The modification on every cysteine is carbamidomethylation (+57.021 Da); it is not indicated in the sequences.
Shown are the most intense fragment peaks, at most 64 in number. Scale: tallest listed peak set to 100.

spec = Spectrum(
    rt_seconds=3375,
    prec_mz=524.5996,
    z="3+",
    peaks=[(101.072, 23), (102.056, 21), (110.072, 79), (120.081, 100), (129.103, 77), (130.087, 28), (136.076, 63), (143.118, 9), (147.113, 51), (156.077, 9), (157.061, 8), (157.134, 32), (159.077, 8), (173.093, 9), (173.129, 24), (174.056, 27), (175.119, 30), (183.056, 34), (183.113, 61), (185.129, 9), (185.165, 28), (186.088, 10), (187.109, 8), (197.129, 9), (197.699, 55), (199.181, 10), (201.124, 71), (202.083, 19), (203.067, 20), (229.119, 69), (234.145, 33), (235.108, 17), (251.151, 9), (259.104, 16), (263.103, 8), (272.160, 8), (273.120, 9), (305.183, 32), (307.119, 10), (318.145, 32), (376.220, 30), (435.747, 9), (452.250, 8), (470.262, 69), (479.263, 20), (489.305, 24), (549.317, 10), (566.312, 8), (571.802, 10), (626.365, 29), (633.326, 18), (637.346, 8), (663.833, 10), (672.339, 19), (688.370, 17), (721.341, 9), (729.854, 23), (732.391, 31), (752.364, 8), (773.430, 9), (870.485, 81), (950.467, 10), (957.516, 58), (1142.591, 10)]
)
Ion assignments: y1 +K at 147.11, y2 +S at 234.15, y3 +A at 305.18, y4 +A at 376.22, y5 +L at 489.31, y6 +H at 626.37, y7 +F at 773.43, y8 +P at 870.49, y8++ at 435.75, y9 +S at 957.52, y9++ at 479.26, y11 +GQ at 1142.59, y11++ at 571.80, y13++ +SN at 672.34, y14++ +D at 729.85, b2 +LD at 229.12, y1-H2O at 129.10, y1-NH3 at 130.09, y9-H2O++ at 470.26, y13-NH3++ at 663.83, y14-NH3++ at 721.34, a2 at 201.12, int. LA-CO at 157.13, int. AS at 159.08, int. LA at 185.13, int. GQ at 186.09, int. SN at 202.08, int. DS at 203.07, int. HL at 251.15, int. SNG at 259.10, int. GQS at 273.12, int. PFHLA at 566.31, int. PFHLAA at 637.35, Imm-Q at 101.07, Imm-H at 110.07, Imm-F at 120.08
Putative peptide: LDSNGQSPFHLAASK [secure, 99%]
Monoisotopic mass: 1570.7740 Da
Precursor error: +1.9 ppm
Explained intensity: 66%
Backbone bonds with an ion: 12 of 14
Source protein: Ankyrin repeat domain-containing protein 35 (ANKRD35, Q8N283)
Location: 50-64
Species: Homo sapiens
Measured neutral mass: 1570.777 Da

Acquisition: The sample originates from Homo sapiens. Digestion of the proteins employed trypsin. Spectra were acquired by HCD fragmentation.